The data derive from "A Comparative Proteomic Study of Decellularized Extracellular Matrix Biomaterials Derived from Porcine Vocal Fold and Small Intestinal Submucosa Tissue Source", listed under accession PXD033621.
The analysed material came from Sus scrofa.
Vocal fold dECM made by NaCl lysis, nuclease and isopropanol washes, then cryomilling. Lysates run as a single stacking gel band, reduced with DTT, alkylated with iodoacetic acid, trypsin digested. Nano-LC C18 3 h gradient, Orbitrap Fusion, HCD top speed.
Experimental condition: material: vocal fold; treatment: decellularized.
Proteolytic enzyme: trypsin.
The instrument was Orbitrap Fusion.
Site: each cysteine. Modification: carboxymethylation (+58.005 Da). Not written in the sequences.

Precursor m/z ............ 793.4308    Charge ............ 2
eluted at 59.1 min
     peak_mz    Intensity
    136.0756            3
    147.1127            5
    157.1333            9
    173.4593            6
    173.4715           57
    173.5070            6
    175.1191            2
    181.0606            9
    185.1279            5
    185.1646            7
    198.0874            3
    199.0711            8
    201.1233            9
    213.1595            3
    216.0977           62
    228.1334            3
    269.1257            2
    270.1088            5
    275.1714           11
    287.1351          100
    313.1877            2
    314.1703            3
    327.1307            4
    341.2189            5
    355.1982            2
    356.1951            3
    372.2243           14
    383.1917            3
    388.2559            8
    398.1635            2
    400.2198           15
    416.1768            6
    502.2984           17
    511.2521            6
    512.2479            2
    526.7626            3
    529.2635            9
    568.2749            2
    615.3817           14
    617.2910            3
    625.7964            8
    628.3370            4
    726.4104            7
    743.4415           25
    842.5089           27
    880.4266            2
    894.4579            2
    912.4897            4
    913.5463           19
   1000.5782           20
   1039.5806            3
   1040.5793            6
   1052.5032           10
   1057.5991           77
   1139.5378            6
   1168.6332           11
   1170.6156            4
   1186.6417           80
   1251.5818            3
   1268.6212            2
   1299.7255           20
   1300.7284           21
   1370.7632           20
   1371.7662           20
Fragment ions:
| m/z | ion |
|---|---|
| 147.1127 | y(1) +K |
| 275.1714 | y(3) +GA |
| 388.2559 | y(4) +L |
| 502.2984 | y(5) +N |
| 615.3817 | y(6) +L |
| 743.4415 | y(7) +Q |
| 842.5089 | y(8) +V |
| 913.5463 | y(9) +A |
| 1000.5782 | y(10) +S |
| 1057.5991 | y(11) +G |
| 1186.6417 | y(12) +E |
| 1299.7255 | y(13) +I |
| 1370.7632 | y(14) +A |
| 216.0977 | b(2) +SQ |
| 287.1351 | b(3) +A |
| 400.2198 | b(4) +I |
| 529.2635 | b(5) +E |
| 201.1233 | y(2)-NH3 |
| 726.4104 | y(7)-NH3 |
| 1039.5806 | y(11)-H2O |
| 1040.5793 | y(11)-NH3 |
| 1168.6332 | y(12)-H2O |
| 198.0874 | b(2)-H2O |
| 199.0711 | b(2)-NH3 |
| 269.1257 | b(3)-H2O |
| 270.1088 | b(3)-NH3 |
| 383.1917 | b(4)-NH3 |
| 511.2521 | b(5)-H2O |
| 568.2749 | b(6)-H2O |
| 372.2243 | a(4) |
| 157.1333 | AI-CO internal |
| 185.1279 | AI internal |
| 228.1334 | VQ internal |
| 313.1877 | QAI internal |
| 314.1703 | AIE internal |
| 341.2189 | VQL internal |
| 356.1951 | QLN internal |
| 1300.7284 | y(13) 13C |
| 1371.7662 | y(14) 13C |
Possible sequences:
1. SQAIEGSAVQLNLGAK (confidence 0.99)
Mods: none; Elemental formula: C67H116N20O24; Calculated monoisotopic mass: 1584.8471 Da; Precursor error: -0.1 ppm; Matched intensity: 81%; From protein: BPI fold containing family B member 1 (BPIFB1, A0A4X1T1S8); Position in protein: 231-246; Species: Sus scrofa; Neutral mass: 1584.847 Da; Specificity: one end was not made by the enzyme; Residues the ladder does not order: S1-Q2, G14-A15